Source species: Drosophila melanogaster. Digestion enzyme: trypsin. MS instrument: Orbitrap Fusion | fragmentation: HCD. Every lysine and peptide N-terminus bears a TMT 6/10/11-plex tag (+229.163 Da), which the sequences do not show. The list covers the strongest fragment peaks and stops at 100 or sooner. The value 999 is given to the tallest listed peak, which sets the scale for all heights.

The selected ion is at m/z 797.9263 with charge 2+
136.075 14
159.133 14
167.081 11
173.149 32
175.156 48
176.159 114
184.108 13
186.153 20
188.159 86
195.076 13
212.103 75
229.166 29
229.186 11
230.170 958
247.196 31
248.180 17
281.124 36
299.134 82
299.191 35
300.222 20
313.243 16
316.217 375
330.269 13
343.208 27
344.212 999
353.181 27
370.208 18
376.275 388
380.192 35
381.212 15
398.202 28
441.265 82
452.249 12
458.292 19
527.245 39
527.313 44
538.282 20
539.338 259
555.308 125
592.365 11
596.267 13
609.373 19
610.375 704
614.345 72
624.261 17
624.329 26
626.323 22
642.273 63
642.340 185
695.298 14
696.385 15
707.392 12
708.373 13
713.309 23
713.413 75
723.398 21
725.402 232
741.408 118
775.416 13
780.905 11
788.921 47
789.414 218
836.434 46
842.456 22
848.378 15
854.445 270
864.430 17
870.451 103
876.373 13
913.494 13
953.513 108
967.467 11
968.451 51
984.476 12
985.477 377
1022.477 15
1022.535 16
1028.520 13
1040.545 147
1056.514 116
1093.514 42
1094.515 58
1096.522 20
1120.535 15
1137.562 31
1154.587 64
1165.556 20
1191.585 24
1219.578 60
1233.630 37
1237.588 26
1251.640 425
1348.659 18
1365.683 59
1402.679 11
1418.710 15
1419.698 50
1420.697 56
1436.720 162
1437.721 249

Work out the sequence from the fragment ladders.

Precursor: m/z 797.9263; charge: 2+; neutral mass: 1593.838 Da.

The y ladder begins at 19.018 (water plus a proton) and is read from the C-terminus:
y1 376.275: +357.257 = K(+229.16)
y2 539.338: +163.063 = Y
y3 610.375: +71.037 = A
y4 725.402: +115.027 = D
y5 854.445: +129.043 = E
y6 953.513: +99.068 = V
y7 1040.545: +87.032 = S
y8 1154.587: +114.042 = N
y9 1251.640: +97.053 = P
Step from the final y ion to the whole peptide (MH+): 343.21 = N with the terminal +229.16

With a proton (1.007) as the starting point, the b ladder from the N-terminus reads:
b1 344.212: +343.205 = N with the terminal +229.16
b2 441.265: +97.053 = P
b3 555.308: +114.043 = N
b4 642.340: +87.032 = S
b5 741.408: +99.068 = V
b6 870.451: +129.043 = E
b7 985.477: +115.026 = D
b8 1056.514: +71.037 = A
b9 1219.578: +163.064 = Y
Interval from the last b ion to the full peptide (MH+ less H2O): 357.26 = K(+229.16)

It matches NPNSVEDAYK, which is 1593.840 Da by calculation.

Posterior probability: 99%
Fragment matches:
immonium Y	136.075
internal PN-CO	184.108
internal PN	212.103
intact tag	230.170
internal PNS-H2O	281.124
internal PNS	299.134
a1	316.217
b1	344.212
y1	376.275
internal PNSV	398.202
b2	441.265
internal PNSVE	527.245
a3	527.313
b3-NH3	538.282
y2	539.338
b3	555.308
y3-H2O	592.365
y3	610.375
a4	614.345
b4-H2O	624.329
y9 2+	626.323
internal PNSVED	642.273
b4	642.340
y4-H2O	707.392
y4-NH3	708.373
a5	713.413
b5-H2O	723.398
y4	725.402
b5	741.408
precursor-H2O 2+	788.921
precursor-NH3 2+	789.414
y5-H2O	836.434
a6	842.456
y5	854.445
b6	870.451
y6	953.513
b7-H2O	967.467
b7-NH3	968.451
b7	985.477
y7-H2O	1022.535
a8	1028.520
y7	1040.545
b8	1056.514
y8-NH3	1137.562
y8	1154.587
a9	1191.585
b9	1219.578
y9-H2O	1233.630
y9	1251.640